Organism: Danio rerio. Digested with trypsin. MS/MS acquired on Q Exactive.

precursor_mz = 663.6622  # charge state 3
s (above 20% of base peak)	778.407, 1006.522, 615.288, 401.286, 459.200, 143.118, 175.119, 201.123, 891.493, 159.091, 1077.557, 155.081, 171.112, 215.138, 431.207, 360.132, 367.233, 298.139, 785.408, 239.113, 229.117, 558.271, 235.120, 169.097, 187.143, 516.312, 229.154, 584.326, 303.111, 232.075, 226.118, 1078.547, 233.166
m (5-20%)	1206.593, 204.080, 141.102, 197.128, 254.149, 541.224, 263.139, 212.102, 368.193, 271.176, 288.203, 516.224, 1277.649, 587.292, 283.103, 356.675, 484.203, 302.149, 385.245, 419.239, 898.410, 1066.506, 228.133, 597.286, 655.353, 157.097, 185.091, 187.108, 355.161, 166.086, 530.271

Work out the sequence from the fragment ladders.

Converting the precursor at m/z 663.6622 (3+) to neutral mass gives 1987.965 Da.

y-ion series, C-terminus onward, starting at 19.018 (water plus a proton):
y1 175.119: +156.101 = R
y2 288.203: +113.084 = L/I
y3 401.286: +113.083 = L/I
y4 516.312: +115.026 = D
y6 778.407: +262.095 = maybe D + F, or M + M; order not shown
y7 891.493: +113.086 = L/I
y8 1006.522: +115.029 = D
y9 1077.557: +71.035 = A
y10 1206.593: +129.036 = E
Spacing between the final y ion and MH+: 782.38 = an unread stretch

In the b series, reading runs from the N-terminus and begins at a proton (1.007):
b2 232.075: +231.068 = maybe A + C(+57.02); order not shown
b3 303.111: +71.036 = A
b4 360.132: +57.021 = G
b5 459.200: +99.068 = V
b6 558.271: +99.071 = V
b7 615.288: +57.017 = G

Across the two ladders, b 615.288 to the complement of y 1206.593: 168.10 = maybe A + P; order not shown

These singly charged ions give only part of the sequence: {231.068}AGVVG{168.10}EADL{262.095}DLLR. Mass does not tell L from I, so L stands for either.

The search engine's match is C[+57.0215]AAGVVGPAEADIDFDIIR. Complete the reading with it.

231.068: C[+57.0215]A, 231.068 by calculation
168.10: PA, 168.090 by calculation
262.095: DF, 262.095 by calculation
The peptide's calculated mass is 1987.967 Da.

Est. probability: 0.99
Assigned peaks:
y1: 175.119
y2: 288.203
y3: 401.286
y4: 516.312
y6: 778.407
y7: 891.493
y8: 1006.522
y9: 1077.557
y10: 1206.593
b2: 232.075
b3: 303.111
b4: 360.132
b5: 459.200
b6: 558.271
b7: 615.288
y2-NH3: 271.176
y9-H2O²⁺: 530.271
b7-H2O: 597.286
a2: 204.080
a5: 431.207
a7: 587.292
PA-CO internal: 141.102
GP internal: 155.081
GV internal: 157.097
PA internal: 169.097
DI-CO internal: 201.123
GPA internal: 226.118
AGV internal: 228.133
DI internal: 229.117
VGP internal: 254.149
PAE internal: 298.139
GPAE internal: 355.161
PAEAD internal: 484.203